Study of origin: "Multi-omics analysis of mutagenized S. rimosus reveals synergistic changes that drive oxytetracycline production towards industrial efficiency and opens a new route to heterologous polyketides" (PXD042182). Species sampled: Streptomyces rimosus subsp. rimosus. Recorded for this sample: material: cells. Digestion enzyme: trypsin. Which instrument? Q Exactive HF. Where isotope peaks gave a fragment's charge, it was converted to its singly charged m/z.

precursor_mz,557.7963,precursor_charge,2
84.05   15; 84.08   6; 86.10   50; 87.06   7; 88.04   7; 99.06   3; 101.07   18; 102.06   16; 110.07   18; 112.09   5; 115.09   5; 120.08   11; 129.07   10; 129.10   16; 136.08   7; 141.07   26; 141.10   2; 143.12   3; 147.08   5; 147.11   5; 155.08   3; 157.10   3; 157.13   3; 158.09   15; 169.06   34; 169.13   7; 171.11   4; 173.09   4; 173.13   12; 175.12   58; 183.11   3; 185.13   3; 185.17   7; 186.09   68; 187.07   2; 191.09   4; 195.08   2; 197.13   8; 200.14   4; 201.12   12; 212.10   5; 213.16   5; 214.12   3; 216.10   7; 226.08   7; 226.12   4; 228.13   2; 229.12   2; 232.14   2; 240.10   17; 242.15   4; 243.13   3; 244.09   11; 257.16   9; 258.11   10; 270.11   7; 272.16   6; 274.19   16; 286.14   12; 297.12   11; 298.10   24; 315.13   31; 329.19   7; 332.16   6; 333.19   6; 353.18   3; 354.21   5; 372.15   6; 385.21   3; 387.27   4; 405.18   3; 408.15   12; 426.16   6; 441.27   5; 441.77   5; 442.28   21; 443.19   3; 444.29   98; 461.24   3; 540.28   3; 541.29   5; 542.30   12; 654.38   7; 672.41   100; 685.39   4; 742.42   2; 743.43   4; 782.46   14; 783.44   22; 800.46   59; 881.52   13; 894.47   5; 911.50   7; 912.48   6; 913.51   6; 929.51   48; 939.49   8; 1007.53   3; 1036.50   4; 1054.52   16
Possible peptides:
1) ANEQLDGLVR (confidence 99%)
Mods: none
Formula: C46H79N15O17
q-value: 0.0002
From protein: Inosamine-phosphate amidinotransferase 1 (strB1, A0ABY3ZDF8)
Location: 64-73
Precursor neutral mass: 1113.578 Da
Residues the ladder does not order: A1-N2, L5-D6
Peaks accounted for:
  84.05 Imm-E-H2O
  86.10 Imm-L/I
  87.06 Imm-N
  88.04 Imm-D
  101.07 Imm-Q
  102.06 Imm-E
  112.09 Imm-R-NH3
  143.12 int. GL-CO
  158.09 a2+
  169.06 b2-NH3+
  171.11 int. GL
  175.12 y1+
  185.17 int. LV-CO
  186.09 b2+
  201.12 int. LD-CO
  213.16 int. LV
  216.10 int. NE-CO
  226.08 int. NE-H2O
  229.12 int. LD
  240.10 int. EQ-H2O
  242.15 int. QL
  244.09 int. NE
  257.16 y2-NH3+
  258.11 int. EQ
  274.19 y2+
  286.14 int. LDG
  297.12 b3-H2O+
  298.10 b3-NH3+
  315.13 b3+
  372.15 int. NEQ
  385.21 int. DGLV
  387.27 y3+
  443.19 b4+
  444.29 y4+
  672.41 y6+
  782.46 y7-H2O+
  783.44 y7-NH3+
  800.46 y7+
  911.50 y8-H2O+
  912.48 y8-NH3+
  929.51 y8+